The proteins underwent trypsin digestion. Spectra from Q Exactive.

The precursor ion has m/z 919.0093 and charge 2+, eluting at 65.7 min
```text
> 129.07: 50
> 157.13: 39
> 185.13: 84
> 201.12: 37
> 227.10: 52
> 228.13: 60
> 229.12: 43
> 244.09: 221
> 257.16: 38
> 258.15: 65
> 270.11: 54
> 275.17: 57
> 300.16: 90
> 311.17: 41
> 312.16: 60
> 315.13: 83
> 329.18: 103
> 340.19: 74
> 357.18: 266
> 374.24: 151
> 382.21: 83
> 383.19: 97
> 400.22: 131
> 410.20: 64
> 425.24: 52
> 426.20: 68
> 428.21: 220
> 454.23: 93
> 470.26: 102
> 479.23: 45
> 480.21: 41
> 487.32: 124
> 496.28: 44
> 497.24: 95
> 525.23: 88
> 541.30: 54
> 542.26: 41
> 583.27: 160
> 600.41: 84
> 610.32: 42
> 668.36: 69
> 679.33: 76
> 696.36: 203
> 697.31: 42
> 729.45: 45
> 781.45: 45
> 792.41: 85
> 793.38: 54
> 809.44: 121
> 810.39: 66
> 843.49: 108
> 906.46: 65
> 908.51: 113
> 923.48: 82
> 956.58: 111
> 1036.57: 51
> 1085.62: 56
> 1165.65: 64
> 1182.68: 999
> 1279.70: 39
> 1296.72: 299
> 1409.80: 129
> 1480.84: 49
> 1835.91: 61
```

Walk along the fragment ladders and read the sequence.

For the precursor at m/z 919.0093 in charge state 2+, the neutral mass is 1836.004 Da.

y series from the C-terminal end, starting value H2O + H+ (19.018):
y2 275.17: +256.15 = a gap that fits K + Q (order open)
y3 374.24: +99.07 = V
y4 487.32: +113.08 = L/I
y5 600.41: +113.09 = L/I
y6 729.45: +129.04 = E
y7 843.49: +114.04 = N
y8 956.58: +113.09 = L/I
y9 1085.62: +129.04 = E
y10 1182.68: +97.06 = P
y11 1296.72: +114.04 = N
y12 1409.80: +113.08 = L/I
y13 1480.84: +71.04 = A
Beyond the last y ion, up to the whole peptide (MH+): 356.17 = an unresolved gap

From a start of one proton (1.007), the b ions read from the N-terminal end:
b? 129.07: +128.06 = a gap that fits Q, or A + G (order open)
b? 244.09: +115.02 = D
b? 357.18: +113.09 = L/I
b? 428.21: +71.03 = A
b? 541.30: +113.09 = L/I

That gives [128.06]DLALNPELNELLV[256.15]; these steps do not settle the rest. Any L could be I.

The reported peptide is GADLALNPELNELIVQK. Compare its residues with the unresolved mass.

128.06 Da is GA, whose residues add up to 128.059.
256.15 Da is QK, whose residues add up to 256.154.
Its calculated mass is 1835.999 Da, and the precursor gives 1836.004.

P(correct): 0.99
Fragment matches:
* 275.17 = y2
* 374.24 = y3
* 487.32 = y4
* 600.41 = y5
* 729.45 = y6
* 843.49 = y7
* 956.58 = y8
* 1085.62 = y9
* 1182.68 = y10
* 1296.72 = y11
* 1409.80 = y12
* 1480.84 = y13
* 129.07 = b2
* 244.09 = b3
* 357.18 = b4
* 428.21 = b5
* 541.30 = b6
* 257.16 = y2-H2O
* 258.15 = y2-NH3
* 1165.65 = y10-NH3
* 1279.70 = y11-NH3
* 410.20 = b5-H2O
* 329.18 = a4
* 400.22 = a5
* 157.13 = internal-LA-CO
* 185.13 = internal-LA
* 201.12 = internal-DL-CO
* 227.10 = internal-PE
* 228.13 = internal-LN
* 229.12 = internal-DL
* 300.16 = internal-ADL
* 340.19 = internal-PEL
* 454.23 = internal-LNPE
* 470.26 = internal-LNEL
* 583.27 = internal-PELNE
* 696.36 = internal-PELNEL